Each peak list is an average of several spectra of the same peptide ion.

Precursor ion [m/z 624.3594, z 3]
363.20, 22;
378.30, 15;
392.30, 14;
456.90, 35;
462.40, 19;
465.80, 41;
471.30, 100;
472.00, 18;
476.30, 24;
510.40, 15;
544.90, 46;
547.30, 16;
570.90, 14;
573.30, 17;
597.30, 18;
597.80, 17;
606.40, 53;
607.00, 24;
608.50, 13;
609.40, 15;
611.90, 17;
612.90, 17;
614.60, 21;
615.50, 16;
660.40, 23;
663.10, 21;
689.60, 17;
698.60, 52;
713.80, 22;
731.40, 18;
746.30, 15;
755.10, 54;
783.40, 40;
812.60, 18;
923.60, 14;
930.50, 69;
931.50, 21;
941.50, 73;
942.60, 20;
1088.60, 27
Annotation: 363.20 (y3) | 476.30 (y4) | 547.30 (y5) | 660.40 (y6) | 731.40 (y7) | 941.50 (y9) | 471.30 (y9++) | 1088.60 (y10) | 544.90 (y10++) | 573.30 (b6) | 783.40 (b8) | 392.30 (b8++) | 930.50 (b9) | 465.80 (b9++) | 570.90 (b11++) | 606.40 (b12++) | 663.10 (b13++) | 698.60 (b14++) | 755.10 (b15++) | 812.60 (b16++) | 462.40 (y9-H2O++) | 456.90 (b9-H2O++) | 597.30 (b12-H2O++) | 689.60 (b14-H2O++) | 931.50 (b9 iso1) | 942.60 (y9 iso1)
Top hit: KASATNPLFPLAIALDTK - 99%
Modified residues: none; Calculated monoisotopic mass: 1870.0564 Da; Protein: Pyruvate kinase (pyk1, Q10208); Species: Schizosaccharomyces pombe

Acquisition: The sample material stems from Schizosaccharomyces pombe. Fragmentation technique: CID. Fragment masses are of low resolution, good to about 0.5 m/z.